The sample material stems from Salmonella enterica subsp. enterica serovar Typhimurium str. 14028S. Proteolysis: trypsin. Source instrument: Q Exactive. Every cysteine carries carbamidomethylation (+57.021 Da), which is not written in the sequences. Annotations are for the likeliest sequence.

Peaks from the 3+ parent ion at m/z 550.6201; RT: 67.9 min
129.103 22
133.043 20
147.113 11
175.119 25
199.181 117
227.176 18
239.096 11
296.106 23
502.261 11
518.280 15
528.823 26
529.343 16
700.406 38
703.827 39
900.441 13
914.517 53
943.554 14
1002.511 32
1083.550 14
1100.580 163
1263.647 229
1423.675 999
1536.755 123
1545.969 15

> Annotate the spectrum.
m/z 175.119: y(1) +R
m/z 529.343: y(5)
m/z 914.517: y(8) +NRD
m/z 1100.580: y(10) +GE
m/z 1263.647: y(11) +Y
m/z 1423.675: y(12) +C
m/z 1536.755: y(13) +I
m/z 227.176: b(2) +LI
m/z 1083.550: y(10)-NH3
m/z 703.827: y(12)-NH3^2
m/z 199.181: a(2)
m/z 133.043: imm. C(cam)

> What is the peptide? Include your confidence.
LICYGENRDVAIAR (prob. 0.99)

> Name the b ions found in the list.
b2.

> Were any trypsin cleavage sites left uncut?
Missed cleavages: 1; C-terminal to R8.

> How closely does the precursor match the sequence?
The deviation from the calculated m/z of 550.6191 is +1.8 ppm.

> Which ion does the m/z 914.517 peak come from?
For m/z 914.517, the assignment is y(8): the last 8 residues (NRDVAIAR), charge 1+.